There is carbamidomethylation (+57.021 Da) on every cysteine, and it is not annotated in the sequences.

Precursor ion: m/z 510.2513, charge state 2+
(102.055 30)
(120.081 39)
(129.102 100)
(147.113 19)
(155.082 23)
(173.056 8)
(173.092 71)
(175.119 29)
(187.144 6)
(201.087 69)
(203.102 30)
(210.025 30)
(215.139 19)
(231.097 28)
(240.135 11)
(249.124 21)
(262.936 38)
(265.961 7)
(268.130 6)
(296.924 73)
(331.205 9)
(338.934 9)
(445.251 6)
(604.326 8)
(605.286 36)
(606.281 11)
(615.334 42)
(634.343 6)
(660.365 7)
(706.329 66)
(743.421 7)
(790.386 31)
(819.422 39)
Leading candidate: AELTCNGVR 99%
Formula: C40H70N14O15S | Backbone bonds with an ion: 6 of 8 | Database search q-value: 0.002 | From protein: Box C/D snoRNA protein 1 (ZNHIT6, Q9NWK9) | Location: 250-258 | Precursor neutral mass: 1018.488 Da | Residues whose order the peaks leave open: A1-E2, G7-V8
Ion assignments: 102.055: E immonium, 173.092: a2, 175.119: y1, 201.087: b2, 331.205: y3, 445.251: y4, 605.286: y5, 706.329: y6, 819.422: y7

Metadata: organism=Homo sapiens. Recorded for this sample: strain: 5-8F nasopharyngeal carcinoma cell line; material: cell lysate; health: nasopharyngeal carcinoma; extract: anti-EphA2 co-immunoprecipitate, SDS-PAGE in-gel tryptic digest. Enzymatic digestion was performed using trypsin. Spectra were acquired by HCD fragmentation; the instrument was Q Exactive.